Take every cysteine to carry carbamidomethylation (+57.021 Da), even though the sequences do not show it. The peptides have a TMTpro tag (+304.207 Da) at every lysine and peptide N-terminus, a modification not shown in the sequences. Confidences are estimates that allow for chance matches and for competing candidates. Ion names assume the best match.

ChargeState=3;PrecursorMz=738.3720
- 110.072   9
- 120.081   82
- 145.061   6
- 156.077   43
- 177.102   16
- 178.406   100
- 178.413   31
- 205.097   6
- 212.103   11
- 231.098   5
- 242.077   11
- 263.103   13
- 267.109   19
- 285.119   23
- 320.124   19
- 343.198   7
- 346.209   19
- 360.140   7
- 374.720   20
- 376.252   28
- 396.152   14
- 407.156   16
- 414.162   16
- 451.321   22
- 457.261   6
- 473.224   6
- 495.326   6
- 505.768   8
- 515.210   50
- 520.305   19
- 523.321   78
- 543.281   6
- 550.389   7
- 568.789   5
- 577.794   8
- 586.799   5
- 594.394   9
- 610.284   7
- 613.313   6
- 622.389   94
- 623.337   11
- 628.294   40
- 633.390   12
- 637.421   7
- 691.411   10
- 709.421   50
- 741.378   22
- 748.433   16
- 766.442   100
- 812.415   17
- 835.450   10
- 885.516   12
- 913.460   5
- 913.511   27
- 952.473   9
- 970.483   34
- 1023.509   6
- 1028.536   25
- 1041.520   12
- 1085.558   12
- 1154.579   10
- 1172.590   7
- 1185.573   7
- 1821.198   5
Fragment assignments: 156.077 = y1, 285.119 = y2, 414.162 = y3, 515.210 = y4, 628.294 = y5, 741.378 = y6, 812.415 = y7, 913.460 = y8, 970.483 = y9, 1041.520 = y10, 1185.573 = y12, 376.252 = b1, 523.321 = b2, 622.389 = b3, 709.421 = b4, 766.442 = b5, 913.511 = b6, 1028.536 = b7, 1085.558 = b8, 1172.590 = b9, 267.109 = y2-H2O, 396.152 = y3-H2O, 610.284 = y5-H2O, 952.473 = y9-H2O, 1023.509 = y10-H2O, 691.411 = b4-H2O, 748.433 = b5-H2O, 1154.579 = b9-H2O, 495.326 = a2, 594.394 = a3, 885.516 = a6, 145.061 = int. SG, 177.102 = int. GF-CO, 205.097 = int. GF, 231.098 = int. TE, 263.103 = int. FD, 320.124 = int. GFD, 343.198 = int. GTAI, 360.140 = int. TEE, 407.156 = int. SGFD, 473.224 = int. ITEE, 110.072 = H immonium, 120.081 = F immonium
Proposed sequence: AFVSGFDGSAGTAIITEEH (confidence 99%)
Molecular formula: C92[13C]7H150N22[15N]2O33; Mass error: -1.4 ppm; Bonds covered: 18 of 18; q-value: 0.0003; Source protein: Xaa-Pro aminopeptidase 1 (XPNPEP1, Q9NQW7); Protein positions: 51-69; Taxon: Homo sapiens; Measured neutral mass: 2212.094 Da; Cleavage: one end was not made by the enzyme; Order taken from the database: none

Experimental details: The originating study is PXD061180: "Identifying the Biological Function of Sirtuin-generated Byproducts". This one is from Homo sapiens. Conditions of this sample: strain: HCT116; material: cell lysate; extract: soluble fraction after 48-58 °C heat gradient; multiplexed treatments: water control, O-acetyl-ADP-ribose, ADP-ribose, nicotinamide, NAD, AMP (1 mM each). The proteins had been digested by trypsin. Fragmentation: HCD; instrument: Orbitrap Fusion Lumos.